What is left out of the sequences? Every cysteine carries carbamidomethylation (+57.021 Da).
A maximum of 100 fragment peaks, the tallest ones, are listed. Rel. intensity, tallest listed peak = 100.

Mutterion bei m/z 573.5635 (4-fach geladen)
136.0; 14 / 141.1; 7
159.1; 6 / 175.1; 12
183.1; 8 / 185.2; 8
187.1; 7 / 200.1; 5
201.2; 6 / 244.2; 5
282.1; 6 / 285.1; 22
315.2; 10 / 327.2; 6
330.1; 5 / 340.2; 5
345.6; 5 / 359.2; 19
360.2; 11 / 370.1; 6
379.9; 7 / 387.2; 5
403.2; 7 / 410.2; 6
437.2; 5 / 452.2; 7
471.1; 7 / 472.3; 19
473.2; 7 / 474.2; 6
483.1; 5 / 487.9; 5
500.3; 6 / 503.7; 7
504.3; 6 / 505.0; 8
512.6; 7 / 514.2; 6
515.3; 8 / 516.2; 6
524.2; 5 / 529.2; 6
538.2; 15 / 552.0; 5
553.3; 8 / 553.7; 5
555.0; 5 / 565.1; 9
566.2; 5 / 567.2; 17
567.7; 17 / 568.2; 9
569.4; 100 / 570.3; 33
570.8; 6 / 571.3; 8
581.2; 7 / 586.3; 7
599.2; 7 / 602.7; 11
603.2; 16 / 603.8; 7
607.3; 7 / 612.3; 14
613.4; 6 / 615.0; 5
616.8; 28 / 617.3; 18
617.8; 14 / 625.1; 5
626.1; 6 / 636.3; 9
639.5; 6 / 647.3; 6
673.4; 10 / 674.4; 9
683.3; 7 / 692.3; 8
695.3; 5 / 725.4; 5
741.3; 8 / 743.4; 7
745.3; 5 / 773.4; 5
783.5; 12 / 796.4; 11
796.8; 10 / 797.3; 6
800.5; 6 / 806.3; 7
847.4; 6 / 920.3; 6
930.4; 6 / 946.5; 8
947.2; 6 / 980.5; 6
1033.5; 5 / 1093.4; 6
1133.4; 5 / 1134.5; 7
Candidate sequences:
* GEQLASLHCHVIYTLPLALR (0.99)
Mods: only the fixed ones | Calculated mass: 2290.2256 Da | Precursor error: -0.3 ppm | Explained intensity: 21% | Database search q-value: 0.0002 | Source protein: Uncharacterized protein (Tery_3924, Q10XR8) | Residues: 242-261 | Precursor neutral mass: 2290.225 Da | Stretches of unproven order: G1-E2, L4-S6, L7-H10, T14-P16, A18-L19
Labelled peaks:
Y immonium: 136.0
a2: 159.1
y1: 175.1
b2: 187.1
b3: 315.2
y3: 359.2
b4-18: 410.2
y4: 472.3
y4 iso1: 473.2
b10^2: 567.2
b6: 586.3
b11^2: 616.8
b12^2: 673.4
y7: 783.5
b14-18^2: 796.4
y8: 946.5
b10: 1133.4

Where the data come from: Source species: Trichodesmium erythraeum IMS101. Sample conditions: strain: IMS101. The proteins underwent trypsin digestion. The mass spectrometer used for acquisition was Orbitrap Fusion. MS2 resolution: low (0.5 m/z tolerance).